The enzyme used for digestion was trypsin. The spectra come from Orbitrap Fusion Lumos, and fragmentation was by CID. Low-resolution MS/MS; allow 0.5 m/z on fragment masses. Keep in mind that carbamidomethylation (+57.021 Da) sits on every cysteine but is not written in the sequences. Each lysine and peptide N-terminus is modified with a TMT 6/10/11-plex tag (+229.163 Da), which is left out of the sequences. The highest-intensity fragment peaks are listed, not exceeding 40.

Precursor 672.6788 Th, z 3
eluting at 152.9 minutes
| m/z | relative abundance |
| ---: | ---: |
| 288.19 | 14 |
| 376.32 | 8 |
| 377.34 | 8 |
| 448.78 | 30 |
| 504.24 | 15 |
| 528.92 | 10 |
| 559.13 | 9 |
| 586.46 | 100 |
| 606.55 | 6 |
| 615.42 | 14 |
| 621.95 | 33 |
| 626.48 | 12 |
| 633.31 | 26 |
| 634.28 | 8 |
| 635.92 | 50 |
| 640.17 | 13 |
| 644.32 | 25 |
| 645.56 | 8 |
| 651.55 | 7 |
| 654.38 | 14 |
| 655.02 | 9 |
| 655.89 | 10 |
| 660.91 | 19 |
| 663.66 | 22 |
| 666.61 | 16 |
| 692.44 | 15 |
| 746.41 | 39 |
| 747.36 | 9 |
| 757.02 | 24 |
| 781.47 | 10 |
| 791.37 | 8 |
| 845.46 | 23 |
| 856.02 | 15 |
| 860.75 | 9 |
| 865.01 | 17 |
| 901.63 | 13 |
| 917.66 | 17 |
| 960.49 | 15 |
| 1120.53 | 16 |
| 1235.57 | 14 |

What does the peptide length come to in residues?
15 residues long.

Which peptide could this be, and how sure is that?
1) LLTSHDCDVLESELR: 0.99

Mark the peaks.
m/z 288.19: y(2)
m/z 448.78: b(6)++
m/z 504.24: y(4)
m/z 528.92: b(7)++
m/z 586.46: b(8)++
m/z 626.48: b(4)-H2O
m/z 633.31: y(5)
m/z 634.28: y(5) 13C
m/z 635.92: b(9)++
m/z 644.32: b(4)
m/z 692.44: b(10)++
m/z 746.41: y(6)
m/z 747.36: y(6) 13C
m/z 757.02: b(11)++
m/z 781.47: b(5)
m/z 791.37: b(12)-H2O++
m/z 845.46: y(7)
m/z 856.02: b(13)-H2O++
m/z 865.01: b(13)++
m/z 960.49: y(8)
m/z 1120.53: y(9)
m/z 1235.57: y(10)

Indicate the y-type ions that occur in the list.
y2, y4, y5, y6, y7, y8, y9 and y10.

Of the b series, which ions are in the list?
b4, b5, b6, b7, b8, b9, b10, b11 and b13.

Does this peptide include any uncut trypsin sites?
Count: 0.